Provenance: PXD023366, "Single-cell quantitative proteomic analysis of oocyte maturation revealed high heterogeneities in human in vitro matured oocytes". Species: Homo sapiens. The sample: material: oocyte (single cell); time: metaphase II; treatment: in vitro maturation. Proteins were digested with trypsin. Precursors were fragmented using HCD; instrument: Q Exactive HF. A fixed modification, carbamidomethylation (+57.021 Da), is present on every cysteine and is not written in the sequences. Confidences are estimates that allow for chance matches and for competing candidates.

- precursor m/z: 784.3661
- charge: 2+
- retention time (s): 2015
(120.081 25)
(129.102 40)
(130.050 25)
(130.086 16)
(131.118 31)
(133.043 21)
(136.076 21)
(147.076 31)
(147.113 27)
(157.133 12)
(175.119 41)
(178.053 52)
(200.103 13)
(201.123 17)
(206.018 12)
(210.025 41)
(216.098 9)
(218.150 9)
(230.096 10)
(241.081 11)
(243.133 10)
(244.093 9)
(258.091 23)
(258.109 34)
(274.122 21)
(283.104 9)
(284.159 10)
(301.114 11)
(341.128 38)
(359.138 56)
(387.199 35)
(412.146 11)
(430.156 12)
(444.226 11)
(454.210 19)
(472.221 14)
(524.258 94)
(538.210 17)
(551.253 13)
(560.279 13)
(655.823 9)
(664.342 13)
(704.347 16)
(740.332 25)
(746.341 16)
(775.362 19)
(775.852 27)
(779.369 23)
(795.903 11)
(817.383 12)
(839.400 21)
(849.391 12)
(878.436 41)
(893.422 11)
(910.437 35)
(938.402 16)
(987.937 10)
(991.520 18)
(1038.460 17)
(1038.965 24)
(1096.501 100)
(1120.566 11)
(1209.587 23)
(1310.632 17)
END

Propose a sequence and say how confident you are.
{"CPTLGEAVTDHPDR": "confident, 99%"}

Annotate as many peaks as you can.
1096.501: y10; 524.258: y4; 359.138: b3; 175.119: y1; 341.128: b3-H2O; 910.437: y8; 387.199: y3; 258.109: internal GEA; 775.852: prec-NH3^2; 740.332: y6; 258.091: b2; 1209.587: y11; 133.043: a1; 839.400: y7; 775.362: prec-H2O^2; 454.210: b4-H2O; 1310.632: y12; 201.123: internal VT; 704.347: y13^2; 472.221: b4; 444.226: a4; 230.096: a2; 655.823: y12^2

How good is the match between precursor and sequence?
Calc. m/z 784.3621, error +5.1 ppm.

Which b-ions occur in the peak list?
b2, b3 and b4.

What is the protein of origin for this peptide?
T-cell leukemia/lymphoma protein 1A (TCL1A, P56279), residues 4 to 17.